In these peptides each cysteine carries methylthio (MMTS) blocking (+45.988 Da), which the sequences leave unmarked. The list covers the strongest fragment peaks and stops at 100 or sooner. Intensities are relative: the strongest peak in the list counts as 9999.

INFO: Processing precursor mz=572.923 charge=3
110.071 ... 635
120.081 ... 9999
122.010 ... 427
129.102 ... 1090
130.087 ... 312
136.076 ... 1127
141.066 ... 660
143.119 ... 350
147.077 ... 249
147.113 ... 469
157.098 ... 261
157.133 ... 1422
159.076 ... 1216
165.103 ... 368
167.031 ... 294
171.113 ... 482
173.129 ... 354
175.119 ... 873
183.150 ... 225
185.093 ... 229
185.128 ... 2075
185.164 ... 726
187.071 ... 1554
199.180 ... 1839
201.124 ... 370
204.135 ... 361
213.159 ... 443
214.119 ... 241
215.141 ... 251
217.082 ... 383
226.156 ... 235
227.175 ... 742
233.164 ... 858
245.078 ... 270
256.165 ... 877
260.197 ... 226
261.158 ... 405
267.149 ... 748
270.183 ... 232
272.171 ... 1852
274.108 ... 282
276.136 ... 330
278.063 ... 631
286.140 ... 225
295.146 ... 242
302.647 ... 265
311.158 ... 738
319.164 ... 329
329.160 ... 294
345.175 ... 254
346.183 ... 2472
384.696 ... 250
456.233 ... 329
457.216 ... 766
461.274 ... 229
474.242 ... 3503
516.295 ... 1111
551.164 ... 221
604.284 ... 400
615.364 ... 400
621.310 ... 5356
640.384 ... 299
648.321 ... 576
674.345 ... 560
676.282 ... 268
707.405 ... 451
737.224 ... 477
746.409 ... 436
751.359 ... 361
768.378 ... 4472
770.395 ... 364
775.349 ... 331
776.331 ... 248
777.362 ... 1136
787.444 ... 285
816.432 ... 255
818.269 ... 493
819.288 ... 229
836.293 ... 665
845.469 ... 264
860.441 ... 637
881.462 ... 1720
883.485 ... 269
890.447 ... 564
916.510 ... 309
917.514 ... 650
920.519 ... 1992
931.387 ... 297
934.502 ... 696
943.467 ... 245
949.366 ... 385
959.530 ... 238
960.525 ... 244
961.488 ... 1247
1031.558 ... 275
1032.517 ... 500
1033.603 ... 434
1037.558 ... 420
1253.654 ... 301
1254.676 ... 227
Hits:
  GECQSEGVLFFQGNR	99%
Mods: only the fixed ones
Elemental formula: C72H109N21O24S2
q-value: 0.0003
Protein: Hemopexin (Hpx, P20059)
Organism: Rattus norvegicus
Order not fixed by the main ion series: G1-E2, C3-S5, G13-N14
Peaks accounted for:
imm. F 120.081
int GV-CO 129.102
int GV 157.098
a2 159.076
y1 175.119
int VL-CO 185.164
b2 187.071
int VL 213.159
int SE 217.082
int LF-CO 233.164
int LF 261.158
int FF-CO 267.149
int GVL 270.183
int FQ 276.136
int CQ 278.063
int EGV 286.140
int FF 295.146
y5-NH3++ 302.647
y5++ 311.158
y3-NH3 329.160
y3 346.183
y6++ 384.696
y4-H2O 456.233
y4-NH3 457.216
y4 474.242
b5 551.164
y5-NH3 604.284
y5 621.310
b7 737.224
y6-NH3 751.359
y6 768.378
b8 836.293
y7 881.462
b9 949.366
y9 1037.558

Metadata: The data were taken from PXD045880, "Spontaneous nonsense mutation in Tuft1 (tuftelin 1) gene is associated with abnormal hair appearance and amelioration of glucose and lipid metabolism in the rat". Material from Rattus norvegicus was analysed. Experimental condition: strain: BXH6 recombinant inbred; material: liver; genotype: Tuft1 nonsense mutant. enzyme=trypsin. Which instrument and fragmentation? Orbitrap Exploris 480 and HCD.